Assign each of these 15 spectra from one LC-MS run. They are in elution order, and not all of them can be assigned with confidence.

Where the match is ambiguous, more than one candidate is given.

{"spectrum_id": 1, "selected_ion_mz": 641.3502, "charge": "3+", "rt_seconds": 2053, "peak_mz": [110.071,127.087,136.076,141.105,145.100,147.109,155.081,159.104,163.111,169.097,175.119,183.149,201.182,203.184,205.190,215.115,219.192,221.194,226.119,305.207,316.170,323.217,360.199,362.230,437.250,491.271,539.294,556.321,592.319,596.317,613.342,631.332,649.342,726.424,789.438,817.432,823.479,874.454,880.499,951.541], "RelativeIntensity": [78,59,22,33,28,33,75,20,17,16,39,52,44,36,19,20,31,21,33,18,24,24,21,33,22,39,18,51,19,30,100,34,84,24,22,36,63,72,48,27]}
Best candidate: unidentified

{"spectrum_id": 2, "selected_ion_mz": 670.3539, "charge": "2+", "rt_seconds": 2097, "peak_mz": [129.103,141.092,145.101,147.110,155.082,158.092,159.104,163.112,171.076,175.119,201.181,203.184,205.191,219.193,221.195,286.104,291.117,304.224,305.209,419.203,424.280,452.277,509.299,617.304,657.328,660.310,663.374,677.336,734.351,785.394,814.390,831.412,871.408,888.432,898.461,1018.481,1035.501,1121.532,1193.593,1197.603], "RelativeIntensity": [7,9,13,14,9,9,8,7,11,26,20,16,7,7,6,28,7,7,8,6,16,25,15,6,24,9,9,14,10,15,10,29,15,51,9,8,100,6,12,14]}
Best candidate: [iTRAQ8plex]-FGPGPGSNFR
Estimated confidence: very strong
Modifications: an iTRAQ 8-plex tag on the N-terminus
Calculated monoisotopic mass: 1338.6987 Da
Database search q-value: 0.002
Order not fixed by the main ion series: P5-F9
Matched peaks: 175.119: y1; 677.336: y6; 734.351: y7; 831.412: y8; 888.432: y9; 452.277: b1; 509.299: b2; 663.374: b4; 158.092: y1-NH3; 419.203: y3-NH3; 660.310: y6-NH3; 814.390: y8-NH3; 871.408: y9-NH3; 424.280: a1; 305.209: intact tag

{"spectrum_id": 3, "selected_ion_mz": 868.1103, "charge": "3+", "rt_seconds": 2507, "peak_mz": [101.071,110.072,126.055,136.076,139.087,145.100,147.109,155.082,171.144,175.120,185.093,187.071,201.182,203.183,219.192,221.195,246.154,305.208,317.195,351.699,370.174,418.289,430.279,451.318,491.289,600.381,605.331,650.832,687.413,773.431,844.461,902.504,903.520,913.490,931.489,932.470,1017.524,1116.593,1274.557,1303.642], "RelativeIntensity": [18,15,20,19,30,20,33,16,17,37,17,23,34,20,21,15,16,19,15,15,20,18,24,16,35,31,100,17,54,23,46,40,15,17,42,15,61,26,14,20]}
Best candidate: [iTRAQ8plex]-WNPAASPSNAGEVN[Deamidated]SQSGIIAAR
Estimated confidence: strong
Modifications: an iTRAQ 8-plex tag on the N-terminus and deamidation on N14
Calculated monoisotopic mass: 2601.3090 Da
Protein's organism: Capra hircus
Order not fixed by the main ion series: P3-A4, P7-E12, S15-Q16, G18-I19
Matched peaks: 175.120: y1; 246.154: y2; 317.195: y3; 430.279: y4; 600.381: y6; 687.413: y7; 902.504: y9; 1017.524: y10; 1116.593: y11; 491.289: b1; 605.331: b2; 773.431: b4; 844.461: b5; 931.489: b6; 913.490: b6-H2O; 185.093: internal-SP; 187.071: internal-GE; 370.174: internal-PSNA; 101.071: Imm-Q

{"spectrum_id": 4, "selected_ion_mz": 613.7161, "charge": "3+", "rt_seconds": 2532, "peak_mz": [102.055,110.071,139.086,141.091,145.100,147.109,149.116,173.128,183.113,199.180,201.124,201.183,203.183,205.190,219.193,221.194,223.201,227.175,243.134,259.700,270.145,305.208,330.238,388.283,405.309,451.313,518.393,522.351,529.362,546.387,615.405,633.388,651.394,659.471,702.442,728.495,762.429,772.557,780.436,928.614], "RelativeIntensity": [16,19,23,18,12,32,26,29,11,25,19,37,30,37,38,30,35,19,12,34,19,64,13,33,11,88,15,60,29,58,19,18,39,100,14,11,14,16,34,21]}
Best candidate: K[iTRAQ8plex]LLLSSLEEAK[iTRAQ8plex]
Estimated confidence: strong
Competing matches: [iTRAQ8plex]-KLLLSSLEEAK[iTRAQ8plex] (very weak)
Modifications: an iTRAQ 8-plex tag on K1 and an iTRAQ 8-plex tag on K11
Calculated monoisotopic mass: 1838.1338 Da
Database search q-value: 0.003
Order not fixed by the main ion series: K1-L2, S5-L7
Matched peaks (first sequence): 451.313: y1; 522.351: y2; 651.394: y3; 780.436: y4; 546.387: b2; 659.471: b3; 330.238: b3++; 772.557: b4; 633.388: y3-H2O; 762.429: y4-H2O; 529.362: b2-NH3; 928.614: b6-H2O; 405.309: a1; 518.393: a2; 173.128: internal-LS-CO; 183.113: internal-LS-H2O; 199.180: internal-LL-CO; 201.124: internal-LS; 227.175: internal-LL; 243.134: internal-LE; 102.055: Imm-E; 305.208: intact tag

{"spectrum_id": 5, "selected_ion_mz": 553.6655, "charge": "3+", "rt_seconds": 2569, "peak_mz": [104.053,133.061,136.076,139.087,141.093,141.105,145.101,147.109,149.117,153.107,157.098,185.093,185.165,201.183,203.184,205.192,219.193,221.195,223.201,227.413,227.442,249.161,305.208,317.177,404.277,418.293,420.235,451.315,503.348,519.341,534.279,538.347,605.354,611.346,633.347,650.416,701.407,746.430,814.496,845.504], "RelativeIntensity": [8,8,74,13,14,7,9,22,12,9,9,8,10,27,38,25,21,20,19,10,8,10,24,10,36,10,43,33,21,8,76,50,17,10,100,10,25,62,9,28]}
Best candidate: [iTRAQ8plex]-N[Deamidated]NVLVLYSK[iTRAQ8plex]
Estimated confidence: strong
Modifications: an iTRAQ 8-plex tag on the N-terminus, deamidation on N1 and an iTRAQ 8-plex tag on K9
Calculated monoisotopic mass: 1657.9864 Da
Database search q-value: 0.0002
Order not fixed by the main ion series: none
Matched peaks: 451.315: y1; 538.347: y2; 701.407: y3; 814.496: y4; 420.235: b1; 534.279: b2; 633.347: b3; 746.430: b4; 845.504: b5; 605.354: a3; 136.076: Imm-Y; 305.208: intact tag

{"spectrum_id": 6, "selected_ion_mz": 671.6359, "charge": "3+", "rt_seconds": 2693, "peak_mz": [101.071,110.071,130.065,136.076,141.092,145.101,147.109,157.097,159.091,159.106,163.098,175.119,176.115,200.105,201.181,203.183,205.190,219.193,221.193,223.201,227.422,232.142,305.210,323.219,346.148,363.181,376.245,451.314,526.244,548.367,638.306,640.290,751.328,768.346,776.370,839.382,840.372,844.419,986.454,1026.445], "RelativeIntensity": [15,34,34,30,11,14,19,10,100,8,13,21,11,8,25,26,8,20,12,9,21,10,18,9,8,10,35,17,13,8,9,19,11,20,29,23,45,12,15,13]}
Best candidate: [iTRAQ8plex]-AM[Oxidation]DSDWFAQNYMGR isolated at M+1
Estimated confidence: very strong
Modifications: an iTRAQ 8-plex tag on the N-terminus and oxidation on M2
Calculated monoisotopic mass: 2010.8871 Da
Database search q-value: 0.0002
Order not fixed by the main ion series: M2-D3, S4-D5
Matched peaks: 175.119: y1; 232.142: y2; 363.181: y3; 526.244: y4; 640.290: y5; 768.346: y6; 839.382: y7; 986.454: y8; 376.245: b1; 638.306: b3; 840.372: b5; 1026.445: b6; 751.328: y6-NH3; 776.370: b5-CH4SO; 200.105: internal-AQ; 101.071: Imm-Q; 136.076: Imm-Y; 159.091: Imm-W

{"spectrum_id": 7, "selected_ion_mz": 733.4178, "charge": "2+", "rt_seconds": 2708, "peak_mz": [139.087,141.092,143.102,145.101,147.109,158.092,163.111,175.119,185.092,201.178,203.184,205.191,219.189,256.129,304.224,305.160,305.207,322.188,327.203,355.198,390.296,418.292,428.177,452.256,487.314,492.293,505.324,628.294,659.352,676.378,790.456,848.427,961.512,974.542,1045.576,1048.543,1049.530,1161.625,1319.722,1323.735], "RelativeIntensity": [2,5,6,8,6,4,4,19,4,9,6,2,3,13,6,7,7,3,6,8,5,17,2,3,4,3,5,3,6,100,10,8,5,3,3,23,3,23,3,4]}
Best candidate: [iTRAQ8plex]-ISLGDP[Oxidation]AAVFR
Estimated confidence: moderate
Matched peaks: 175.119: y1; 322.188: y2; 492.293: y4; 676.378: y6; 848.427: y8; 961.512: y9; 1048.543: y10; 418.292: b1; 505.324: b2; 790.456: b5; 974.542: b7; 1045.576: b8; 158.092: y1-NH3; 305.160: y2-NH3; 659.352: y6-NH3; 487.314: b2-H2O; 390.296: a1; 185.092: internal-P[Oxidation]A; 256.129: internal-P[Oxidation]AA; 355.198: internal-P[Oxidation]AAV

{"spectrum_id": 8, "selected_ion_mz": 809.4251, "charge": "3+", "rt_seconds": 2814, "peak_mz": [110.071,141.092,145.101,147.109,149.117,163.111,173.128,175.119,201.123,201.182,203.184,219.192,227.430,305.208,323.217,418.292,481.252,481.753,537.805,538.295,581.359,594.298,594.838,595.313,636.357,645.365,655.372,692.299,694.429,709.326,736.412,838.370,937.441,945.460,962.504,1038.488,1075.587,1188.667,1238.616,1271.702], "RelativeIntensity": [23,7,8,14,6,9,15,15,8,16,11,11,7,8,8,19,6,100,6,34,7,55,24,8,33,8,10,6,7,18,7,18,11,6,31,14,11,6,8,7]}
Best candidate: [iTRAQ8plex]-MRPASDILTVTVEN[Deamidated]SQGFR
Estimated confidence: very strong
Modifications: an iTRAQ 8-plex tag on the N-terminus and deamidation on N14
Calculated monoisotopic mass: 2425.2578 Da
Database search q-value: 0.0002
Protein's organism: Capra hircus
Order not fixed by the main ion series: M1-D6, S15-F18
Matched peaks: 175.119: y1; 594.298: y5; 709.326: y6; 838.370: y7; 937.441: y8; 1038.488: y9; 1238.616: y11; 962.504: b6; 481.753: b6++; 1075.587: b7; 538.295: b7++; 1188.667: b8; 594.838: b8++; 645.365: b9++; 692.299: y6-NH3; 945.460: b6-NH3; 1271.702: b9-H2O; 636.357: b9-H2O++; 736.412: b11-H2O++; 173.128: internal-TV-CO; 201.123: internal-TV

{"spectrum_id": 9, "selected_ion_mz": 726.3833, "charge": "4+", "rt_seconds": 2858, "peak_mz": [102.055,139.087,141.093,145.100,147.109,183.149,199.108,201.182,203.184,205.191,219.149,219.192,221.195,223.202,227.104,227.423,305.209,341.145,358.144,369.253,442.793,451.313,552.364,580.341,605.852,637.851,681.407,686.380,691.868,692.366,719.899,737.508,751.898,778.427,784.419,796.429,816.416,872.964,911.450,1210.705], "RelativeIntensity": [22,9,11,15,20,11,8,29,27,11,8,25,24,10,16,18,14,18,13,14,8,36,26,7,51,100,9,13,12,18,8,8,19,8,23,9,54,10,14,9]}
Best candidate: [iTRAQ8plex]-K[iTRAQ8plex]FM[Oxidation]QDPMEIFVDDETK[iTRAQ8plex] isolated at M+1
Estimated confidence: very strong
Modifications: an iTRAQ 8-plex tag on the N-terminus, an iTRAQ 8-plex tag on K1, oxidation on M3 and an iTRAQ 8-plex tag on K16
Calculated monoisotopic mass: 2900.5068 Da
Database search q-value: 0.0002
Protein's organism: Capra hircus
Order not fixed by the main ion series: M3-Q4, F10-V11
Matched peaks: 451.313: y1; 552.364: y2; 681.407: y3; 796.429: y4; 911.450: y5; 737.508: b1; 369.253: b1++; 442.793: b2++; 580.341: b4++; 637.851: b5++; 686.380: b6++; 751.898: b7++; 816.416: b8++; 872.964: b9++; 778.427: y4-H2O; 1210.705: b5-CH4SO; 341.145: internal-QDP; 358.144: internal-PME; 102.055: Imm-E; 305.209: intact tag

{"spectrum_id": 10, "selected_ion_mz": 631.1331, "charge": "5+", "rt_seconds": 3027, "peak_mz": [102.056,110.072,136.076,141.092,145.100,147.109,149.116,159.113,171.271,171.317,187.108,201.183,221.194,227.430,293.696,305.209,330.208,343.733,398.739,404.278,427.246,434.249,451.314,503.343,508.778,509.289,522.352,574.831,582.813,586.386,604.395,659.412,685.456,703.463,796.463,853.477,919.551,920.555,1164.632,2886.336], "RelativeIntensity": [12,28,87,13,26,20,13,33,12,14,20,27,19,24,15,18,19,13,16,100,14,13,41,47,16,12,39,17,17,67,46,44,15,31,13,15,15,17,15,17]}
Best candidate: [iTRAQ8plex]-VVTVFSVADGYSENNVFYGHHAK[iTRAQ8plex] isolated at M+3
Estimated confidence: strong
Modifications: an iTRAQ 8-plex tag on the N-terminus and an iTRAQ 8-plex tag on K23
Calculated monoisotopic mass: 3147.6239 Da
Order not fixed by the main ion series: F5-F17
Matched peaks: 451.314: y1; 522.352: y2; 659.412: y3; 330.208: y3++; 796.463: y4; 398.739: y4++; 853.477: y5; 427.246: y5++; 508.778: y6++; 404.278: b1; 503.343: b2; 604.395: b3; 703.463: b4; 586.386: b3-H2O; 685.456: b4-H2O; 919.551: b6-H2O; 159.113: internal-SV-CO; 187.108: internal-SV; 102.056: Imm-E; 110.072: Imm-H; 136.076: Imm-Y; 305.209: intact tag; 920.555: b6-H2O iso1

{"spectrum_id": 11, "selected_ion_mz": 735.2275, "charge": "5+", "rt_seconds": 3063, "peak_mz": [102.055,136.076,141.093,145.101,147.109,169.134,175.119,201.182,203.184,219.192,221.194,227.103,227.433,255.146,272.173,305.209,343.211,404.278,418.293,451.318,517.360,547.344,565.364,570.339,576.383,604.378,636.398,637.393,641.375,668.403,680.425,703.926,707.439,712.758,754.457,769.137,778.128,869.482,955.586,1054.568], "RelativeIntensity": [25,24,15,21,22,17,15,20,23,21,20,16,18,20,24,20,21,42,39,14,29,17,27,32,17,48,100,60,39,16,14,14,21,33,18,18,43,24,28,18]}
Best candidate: [iTRAQ8plex]-VK[iTRAQ8plex]EQLEAAK[iTRAQ8plex]PEPVIEEVDLANLAPR isolated at M+1
Estimated confidence: very strong
Modifications: an iTRAQ 8-plex tag on the N-terminus, an iTRAQ 8-plex tag on K2 and an iTRAQ 8-plex tag on K9
Calculated monoisotopic mass: 3670.1073 Da
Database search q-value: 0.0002
Protein's organism: Capra hircus
Order not fixed by the main ion series: K2-Q4, L5-E6, A8-K9, P10-E11, P12-V13, I14-V17, N21-L22
Matched peaks: 175.119: y1; 272.173: y2; 343.211: y3; 570.339: y5; 641.375: y6; 754.457: y7; 869.482: y8; 404.278: b1; 547.344: b4++; 668.403: b6++; 703.926: b7++; 955.586: b9++; 637.393: b9+++; 712.758: b11+++; 778.128: b13+++; 255.146: y2-NH3; 227.103: internal-PE; 102.055: Imm-E

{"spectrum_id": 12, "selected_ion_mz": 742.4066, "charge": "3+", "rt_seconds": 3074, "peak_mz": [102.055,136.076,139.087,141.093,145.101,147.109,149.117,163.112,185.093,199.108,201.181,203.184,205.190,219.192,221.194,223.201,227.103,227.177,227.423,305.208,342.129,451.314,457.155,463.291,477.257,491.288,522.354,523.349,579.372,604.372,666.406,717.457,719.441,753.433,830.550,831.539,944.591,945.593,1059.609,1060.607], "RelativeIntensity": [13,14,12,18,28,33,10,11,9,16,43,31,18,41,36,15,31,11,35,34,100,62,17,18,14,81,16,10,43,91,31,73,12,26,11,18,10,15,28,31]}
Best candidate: [iTRAQ8plex]-WLLLNDPEDASSGAK[iTRAQ8plex] isolated at M+1
Estimated confidence: very strong
Modifications: an iTRAQ 8-plex tag on the N-terminus and an iTRAQ 8-plex tag on K15
Calculated monoisotopic mass: 2223.1997 Da
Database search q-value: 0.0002
Order not fixed by the main ion series: P7-A10
Matched peaks: 451.314: y1; 522.354: y2; 579.372: y3; 666.406: y4; 753.433: y5; 491.288: b1; 604.372: b2; 717.457: b3; 830.550: b4; 944.591: b5; 1059.609: b6; 463.291: a1; 199.108: internal-PE-CO; 227.103: internal-PE; 342.129: internal-DPE; 457.155: internal-DPED; 102.055: Imm-E; 945.593: b5 iso1; 1060.607: b6 iso1

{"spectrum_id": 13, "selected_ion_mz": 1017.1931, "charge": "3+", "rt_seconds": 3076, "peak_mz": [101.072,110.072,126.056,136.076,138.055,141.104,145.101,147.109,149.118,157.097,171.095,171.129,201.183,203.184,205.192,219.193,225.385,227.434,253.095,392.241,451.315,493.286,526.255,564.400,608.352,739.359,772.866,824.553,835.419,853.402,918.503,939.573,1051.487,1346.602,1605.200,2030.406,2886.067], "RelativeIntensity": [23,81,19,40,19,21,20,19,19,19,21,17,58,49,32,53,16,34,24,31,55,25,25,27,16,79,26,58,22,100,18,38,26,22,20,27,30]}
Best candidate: [iTRAQ8plex]-STMDNPTTTQYANLMHN[Deamidated]FILK[iTRAQ8plex]
Estimated confidence: moderate
Competing matches: [iTRAQ8plex]-STMDNPTTTQYANLMHNFILK[iTRAQ8plex] isolated at M+1 (very weak)
Protein's organism: Capra hircus
Matched peaks (first sequence): 451.315: y1; 564.400: y2; 824.553: y4; 939.573: y5; 392.241: b1; 493.286: b2; 739.359: b4; 853.402: b5; 1051.487: b7; 101.072: Imm-Q; 110.072: Imm-H; 136.076: Imm-Y

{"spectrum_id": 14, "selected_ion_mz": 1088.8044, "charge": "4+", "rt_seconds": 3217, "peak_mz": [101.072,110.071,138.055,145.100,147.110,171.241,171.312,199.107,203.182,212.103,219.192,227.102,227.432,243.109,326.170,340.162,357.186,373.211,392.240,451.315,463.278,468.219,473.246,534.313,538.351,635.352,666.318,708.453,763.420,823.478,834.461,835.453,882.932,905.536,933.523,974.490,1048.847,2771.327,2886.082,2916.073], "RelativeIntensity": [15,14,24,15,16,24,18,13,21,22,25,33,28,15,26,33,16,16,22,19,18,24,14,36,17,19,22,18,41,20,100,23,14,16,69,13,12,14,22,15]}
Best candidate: [iTRAQ8plex]-SAATQAVPTPNQQPEVFYNQIFINNEWHDAVSK[iTRAQ8plex]
Estimated confidence: strong
Modifications: an iTRAQ 8-plex tag on the N-terminus and an iTRAQ 8-plex tag on K33
Calculated monoisotopic mass: 4351.2123 Da
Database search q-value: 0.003
Protein's organism: Capra hircus
Order not fixed by the main ion series: T4-Q5, P8-H28, A30-V31
Matched peaks: 451.315: y1; 538.351: y2; 708.453: y4; 823.478: y5; 392.240: b1; 463.278: b2; 534.313: b3; 763.420: b5; 834.461: b6; 933.523: b7; 905.536: a7; 326.170: internal-PEV; 340.162: internal-PNQ; 468.219: internal-PNQQ; 666.318: internal-PTPNQQ; 101.072: Imm-Q; 110.071: Imm-H

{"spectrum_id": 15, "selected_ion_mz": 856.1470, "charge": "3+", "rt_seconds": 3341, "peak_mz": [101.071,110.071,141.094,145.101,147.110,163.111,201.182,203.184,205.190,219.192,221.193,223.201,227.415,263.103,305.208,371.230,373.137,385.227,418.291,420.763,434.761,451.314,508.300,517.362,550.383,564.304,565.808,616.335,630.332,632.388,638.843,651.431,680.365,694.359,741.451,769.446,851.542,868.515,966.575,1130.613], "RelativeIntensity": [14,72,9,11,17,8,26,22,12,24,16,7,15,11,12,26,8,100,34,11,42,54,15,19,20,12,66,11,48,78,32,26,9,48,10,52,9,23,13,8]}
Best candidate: [iTRAQ8plex]-LVDHVFDEQVIDSLTVK[iTRAQ8plex] isolated at M+1
Estimated confidence: very strong
Modifications: an iTRAQ 8-plex tag on the N-terminus and an iTRAQ 8-plex tag on K17
Calculated monoisotopic mass: 2564.4311 Da
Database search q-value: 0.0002
Order not fixed by the main ion series: V10-I11, S13-L14
Matched peaks: 451.314: y1; 550.383: y2; 651.431: y3; 851.542: y5; 966.575: y6; 418.291: b1; 517.362: b2; 632.388: b3; 769.446: b4; 385.227: b4++; 868.515: b5; 434.761: b5++; 508.300: b6++; 1130.613: b7; 565.808: b7++; 630.332: b8++; 694.359: b9++; 741.451: a4; 263.103: internal-FD; 101.071: Imm-Q; 110.071: Imm-H; 305.208: intact tag

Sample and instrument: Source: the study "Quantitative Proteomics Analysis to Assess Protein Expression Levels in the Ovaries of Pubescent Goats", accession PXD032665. Taxonomy: Capra hircus. The protease used was trypsin. Spectrometer: Q Exactive HF.